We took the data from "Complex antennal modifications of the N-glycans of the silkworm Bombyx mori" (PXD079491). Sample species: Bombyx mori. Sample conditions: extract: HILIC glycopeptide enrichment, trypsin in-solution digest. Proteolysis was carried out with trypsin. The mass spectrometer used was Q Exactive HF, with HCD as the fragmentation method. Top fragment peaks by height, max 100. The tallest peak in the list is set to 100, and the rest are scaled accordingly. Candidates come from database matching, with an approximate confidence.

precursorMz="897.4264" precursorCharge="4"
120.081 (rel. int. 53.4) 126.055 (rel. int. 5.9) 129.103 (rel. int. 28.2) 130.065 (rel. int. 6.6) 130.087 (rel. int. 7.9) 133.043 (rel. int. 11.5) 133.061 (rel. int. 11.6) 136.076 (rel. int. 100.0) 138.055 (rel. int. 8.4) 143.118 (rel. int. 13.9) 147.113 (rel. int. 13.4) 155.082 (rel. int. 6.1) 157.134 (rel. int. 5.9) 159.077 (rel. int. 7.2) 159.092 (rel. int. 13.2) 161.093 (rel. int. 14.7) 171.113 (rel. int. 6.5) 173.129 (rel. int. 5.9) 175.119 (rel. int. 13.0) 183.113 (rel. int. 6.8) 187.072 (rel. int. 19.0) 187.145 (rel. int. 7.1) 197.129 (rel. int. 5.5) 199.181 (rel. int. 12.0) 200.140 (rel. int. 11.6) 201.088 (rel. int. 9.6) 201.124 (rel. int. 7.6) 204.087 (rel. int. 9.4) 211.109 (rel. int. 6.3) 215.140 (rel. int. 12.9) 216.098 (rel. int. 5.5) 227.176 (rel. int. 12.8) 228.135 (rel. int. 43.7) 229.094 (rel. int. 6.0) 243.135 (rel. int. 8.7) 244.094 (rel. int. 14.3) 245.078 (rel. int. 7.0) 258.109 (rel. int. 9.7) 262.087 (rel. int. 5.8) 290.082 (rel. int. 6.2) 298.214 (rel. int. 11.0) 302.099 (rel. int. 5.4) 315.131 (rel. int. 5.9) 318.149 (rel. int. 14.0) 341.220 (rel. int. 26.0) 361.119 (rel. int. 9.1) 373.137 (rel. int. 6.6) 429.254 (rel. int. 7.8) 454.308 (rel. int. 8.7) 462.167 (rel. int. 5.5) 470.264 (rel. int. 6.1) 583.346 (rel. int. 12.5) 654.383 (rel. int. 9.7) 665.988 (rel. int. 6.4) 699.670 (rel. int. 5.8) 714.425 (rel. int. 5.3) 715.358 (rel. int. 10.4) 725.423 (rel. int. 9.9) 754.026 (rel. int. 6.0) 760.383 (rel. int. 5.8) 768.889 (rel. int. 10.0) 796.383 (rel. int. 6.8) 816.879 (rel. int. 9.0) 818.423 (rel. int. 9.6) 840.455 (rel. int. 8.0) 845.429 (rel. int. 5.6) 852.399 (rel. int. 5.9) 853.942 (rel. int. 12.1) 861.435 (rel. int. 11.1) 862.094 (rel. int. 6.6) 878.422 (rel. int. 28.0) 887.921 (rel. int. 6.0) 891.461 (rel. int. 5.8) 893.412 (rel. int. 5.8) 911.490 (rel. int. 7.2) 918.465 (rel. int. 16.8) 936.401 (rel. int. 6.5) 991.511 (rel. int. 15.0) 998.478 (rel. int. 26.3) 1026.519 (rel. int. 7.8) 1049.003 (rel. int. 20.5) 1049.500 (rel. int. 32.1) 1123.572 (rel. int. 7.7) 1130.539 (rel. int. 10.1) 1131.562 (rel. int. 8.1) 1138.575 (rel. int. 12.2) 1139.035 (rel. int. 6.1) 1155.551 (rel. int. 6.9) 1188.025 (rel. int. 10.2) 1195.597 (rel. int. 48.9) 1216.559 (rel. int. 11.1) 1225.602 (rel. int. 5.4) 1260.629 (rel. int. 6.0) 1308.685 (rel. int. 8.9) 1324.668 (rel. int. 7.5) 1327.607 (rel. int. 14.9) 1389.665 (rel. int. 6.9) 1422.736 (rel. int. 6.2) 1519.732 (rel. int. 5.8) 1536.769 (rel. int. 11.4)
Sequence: LNILEAADADEGDYTC(cam)EAVNNIGFIYC(cam)TGHLK (confident)
Mods: carbamidomethylation on C16 and carbamidomethylation on C27
Precursor mass error: +10.4 ppm
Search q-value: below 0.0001
Observed mass: 3585.676 Da
Order not shown by the fragments: L1-N2, G12-D13, C27-L31
Annotated peaks: imm. F 120.08, y1-H2O 129.10, y1-NH3 130.09, imm. C(cam) 133.04, imm. Y 136.08, AV-CO internal 143.12, y1 147.11, TG internal 159.08, AV internal 171.11, AD internal 187.07, IL-CO internal 199.18, a2 200.14, EA internal 201.09, b2-NH3 211.11, LE-CO internal 215.14, IL internal 227.18, b2 228.14, NN internal 229.09, LE internal 243.14, DE internal 245.08, AAD internal 258.11, TC(cam) internal 262.09, C(cam)E internal 290.08, DAD internal 302.10, b3 341.22, C(cam)EA internal 361.12, ADAD internal 373.14, b4 454.31, TC(cam)EA internal 462.17, NILE internal 470.26, b5 583.35, b6 654.38, y17+++ 665.99, y18+++ 699.67, y6 715.36, b7 725.42, y19+++ 754.03, y13++ 768.89, y14++ 818.42, b8 840.46, y15-NH3++ 845.43, y15++ 853.94, y7 878.42, b9 911.49, y16++ 918.47, y8 991.51, y17++ 998.48, b10 1026.52, y18++ 1049.00, y18++ isotope 1049.50, y19++ 1130.54, y9 1138.58, b11 1155.55, y10 1195.60, y21++ 1216.56, y11 1308.69, b13 1327.61, y12 1422.74, y13-NH3 1519.73, y13 1536.77